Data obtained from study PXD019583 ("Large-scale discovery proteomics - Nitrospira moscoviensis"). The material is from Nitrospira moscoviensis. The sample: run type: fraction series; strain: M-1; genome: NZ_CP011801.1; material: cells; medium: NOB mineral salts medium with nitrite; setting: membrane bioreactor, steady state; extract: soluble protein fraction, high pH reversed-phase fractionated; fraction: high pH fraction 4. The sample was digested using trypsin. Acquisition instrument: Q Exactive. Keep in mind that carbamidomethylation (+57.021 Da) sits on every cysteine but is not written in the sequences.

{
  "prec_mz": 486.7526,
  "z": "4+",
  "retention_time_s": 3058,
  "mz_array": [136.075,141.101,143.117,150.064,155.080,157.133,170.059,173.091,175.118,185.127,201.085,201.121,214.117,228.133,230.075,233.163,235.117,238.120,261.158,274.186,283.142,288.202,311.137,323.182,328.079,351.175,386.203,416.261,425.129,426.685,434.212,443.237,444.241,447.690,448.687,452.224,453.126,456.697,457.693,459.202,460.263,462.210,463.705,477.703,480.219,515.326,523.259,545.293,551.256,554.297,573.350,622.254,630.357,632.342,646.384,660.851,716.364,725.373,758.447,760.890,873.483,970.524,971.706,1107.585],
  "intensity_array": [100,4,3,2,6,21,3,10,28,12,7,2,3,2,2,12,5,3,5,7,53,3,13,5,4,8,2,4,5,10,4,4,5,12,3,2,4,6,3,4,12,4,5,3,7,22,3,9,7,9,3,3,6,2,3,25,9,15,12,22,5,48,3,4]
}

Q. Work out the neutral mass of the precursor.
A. Mass (neutral) 1942.981 Da, computed as (m/z − 1.00728) × 4.

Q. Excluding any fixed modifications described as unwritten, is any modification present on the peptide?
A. Negative.

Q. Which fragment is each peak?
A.
ion	m/z
y1+	175.12
y2+	288.20
y3+	416.26
y4+	515.33
y5+	630.36
y6+	758.45
y7+	873.48
y8+	970.52
y9+	1107.59
y9++	554.30
y11++	632.34
y12++	660.85
y13++	725.37
y14++	760.89
y15+++	545.29
b2+	311.14
y13-H2O++	716.36
a2+	283.14
int LA-CO	157.13
int AE-CO	173.09
int LA	185.13
int AE	201.09
int GGV	214.12
int VQ	228.13
int FL-CO	233.16
int HP	235.12
int FL	261.16
int GGVH	351.18
imm Y	136.08

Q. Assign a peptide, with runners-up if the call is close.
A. YFLAEGGVHPDKDVQIR (0.99)